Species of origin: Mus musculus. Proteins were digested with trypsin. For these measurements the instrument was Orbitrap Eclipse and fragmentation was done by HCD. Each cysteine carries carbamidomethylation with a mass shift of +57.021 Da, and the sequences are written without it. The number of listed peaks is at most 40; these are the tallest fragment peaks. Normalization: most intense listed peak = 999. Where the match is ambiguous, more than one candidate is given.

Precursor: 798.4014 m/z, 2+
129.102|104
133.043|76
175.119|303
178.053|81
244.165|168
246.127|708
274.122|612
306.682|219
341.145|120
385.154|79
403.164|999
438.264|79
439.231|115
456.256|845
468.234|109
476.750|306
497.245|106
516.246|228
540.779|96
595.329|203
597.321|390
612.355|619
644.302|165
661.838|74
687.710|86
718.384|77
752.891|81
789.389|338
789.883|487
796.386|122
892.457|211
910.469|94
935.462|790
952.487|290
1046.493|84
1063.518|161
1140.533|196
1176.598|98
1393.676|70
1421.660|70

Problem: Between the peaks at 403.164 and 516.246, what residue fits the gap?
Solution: Subtraction gives 113.082, which matches the residue mass of leucine or isoleucine (L/I) (113.084).

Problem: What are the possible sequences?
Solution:
- CLELQPQDRPPSR [almost certain, 99%]

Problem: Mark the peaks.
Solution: b3 at 403.164, y4 at 456.256, y8-NH3 at 935.462, a2 at 246.127, y5 at 612.355, b2 at 274.122, p-NH3 2+ at 789.883, y10 2+ at 597.321, p-H2O 2+ at 789.389, y8 2+ at 476.750, y1 at 175.119, y8 at 952.487, b4 at 516.246, y5-NH3 at 595.329, b9 at 1140.533, b5 at 644.302, y9-NH3 at 1063.518, int PQD at 341.145, y4-NH3 at 439.231, y8-NH3 2+ at 468.234, int PQDR at 497.245, y10-NH3 at 1176.598, y9 2+ at 540.779, b3-H2O at 385.154, y12 2+ at 718.384, a1 at 133.043, y11 2+ at 661.838, b12 at 1421.660, a12 at 1393.676

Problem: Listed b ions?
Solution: b2, b3, b4, b5, b9 and b12.

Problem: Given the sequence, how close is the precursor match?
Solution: From the calculated m/z, 798.4016, an error of -0.2 ppm follows.

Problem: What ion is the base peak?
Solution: m/z 403.164 corresponds to b3, i.e. the first 3 residues (CLE), charge 1+.

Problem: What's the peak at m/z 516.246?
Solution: The annotation at m/z 516.246 is b4, which stands for the first 4 residues (CLEL), charge 1+.